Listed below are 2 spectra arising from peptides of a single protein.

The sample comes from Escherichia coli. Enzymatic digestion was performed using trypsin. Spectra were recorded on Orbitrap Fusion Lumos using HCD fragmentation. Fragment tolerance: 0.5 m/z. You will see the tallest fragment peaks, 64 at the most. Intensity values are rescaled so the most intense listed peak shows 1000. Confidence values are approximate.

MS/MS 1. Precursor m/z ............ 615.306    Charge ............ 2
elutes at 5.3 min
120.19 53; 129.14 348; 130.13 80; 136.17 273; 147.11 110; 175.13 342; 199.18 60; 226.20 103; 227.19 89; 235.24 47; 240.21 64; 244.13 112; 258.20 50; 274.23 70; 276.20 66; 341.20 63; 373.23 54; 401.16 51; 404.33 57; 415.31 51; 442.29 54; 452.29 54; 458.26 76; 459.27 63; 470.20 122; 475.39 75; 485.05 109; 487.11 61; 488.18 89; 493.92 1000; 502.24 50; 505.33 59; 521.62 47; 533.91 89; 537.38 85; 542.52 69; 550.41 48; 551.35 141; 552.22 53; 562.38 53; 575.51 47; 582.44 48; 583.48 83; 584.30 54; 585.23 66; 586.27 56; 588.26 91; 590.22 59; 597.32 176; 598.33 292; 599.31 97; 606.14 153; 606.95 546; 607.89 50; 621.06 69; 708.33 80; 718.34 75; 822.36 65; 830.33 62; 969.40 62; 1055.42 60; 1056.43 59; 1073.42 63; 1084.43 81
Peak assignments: imm(F) (120.19), imm(Y) (136.17), y1 (175.13), b2-H2O (226.20), b2 (244.13), b3-H2O (373.23), y3-NH3 (401.16), y4-NH3 (458.26), y4 (475.39), b4-H2O (487.11), b4-NH3 (488.18), y8(2+) (493.92), b4 (505.33), y9(2+) (551.35), precursor-H2O(2+) (606.14), y6-NH3 (708.33), y7-NH3 (822.36), y8-NH3 (969.40), b9 (1055.42), y9-NH3 (1084.43)
Peptide: KDFNSYGSRR (confident, 99%)

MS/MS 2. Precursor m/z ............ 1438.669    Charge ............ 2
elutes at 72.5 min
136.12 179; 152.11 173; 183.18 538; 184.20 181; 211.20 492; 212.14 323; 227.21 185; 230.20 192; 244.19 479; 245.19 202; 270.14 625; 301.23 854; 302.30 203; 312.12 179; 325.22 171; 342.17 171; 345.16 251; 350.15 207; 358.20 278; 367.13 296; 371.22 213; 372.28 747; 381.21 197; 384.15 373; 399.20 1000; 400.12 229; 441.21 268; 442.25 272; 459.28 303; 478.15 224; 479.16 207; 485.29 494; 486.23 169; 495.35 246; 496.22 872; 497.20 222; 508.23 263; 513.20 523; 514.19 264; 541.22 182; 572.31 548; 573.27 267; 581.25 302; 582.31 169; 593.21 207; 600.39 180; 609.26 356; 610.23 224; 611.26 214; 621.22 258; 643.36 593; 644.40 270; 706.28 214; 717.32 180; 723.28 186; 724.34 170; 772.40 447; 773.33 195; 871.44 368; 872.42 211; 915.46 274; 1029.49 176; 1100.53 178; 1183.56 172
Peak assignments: y2-NH3 (227.21), y2 (244.19), y3 (301.23), b4-NH3 (367.13), y4 (372.28), b4 (384.15), y5 (485.29), y5 iso1 (486.23), b5-NH3 (496.22), b5-NH3 iso1 (497.20), b5 (513.20), y6 (572.31), y6 iso1 (573.27), b6-NH3 (593.21), b6 (610.23), y7 (643.36), y7 iso1 (644.40), b7-NH3 (706.28), b7 (723.28), y8 (772.40), y8 iso1 (773.33), y9 (871.44), y9 iso1 (872.42), y11 (1100.53)
Peptide: NPGDEPIFTSTLELDM(ox)NDVEASLAGPK (fairly confident, 90%)

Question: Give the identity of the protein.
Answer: Aconitate hydratase A (acnA, P25516).

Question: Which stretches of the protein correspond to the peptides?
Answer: NPGDEPIFTSTLELDMNDVEASLAGPK (352-378), KDFNSYGSRR (701-710).

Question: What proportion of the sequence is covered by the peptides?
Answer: Out of 891 residues, 37; that is 4%.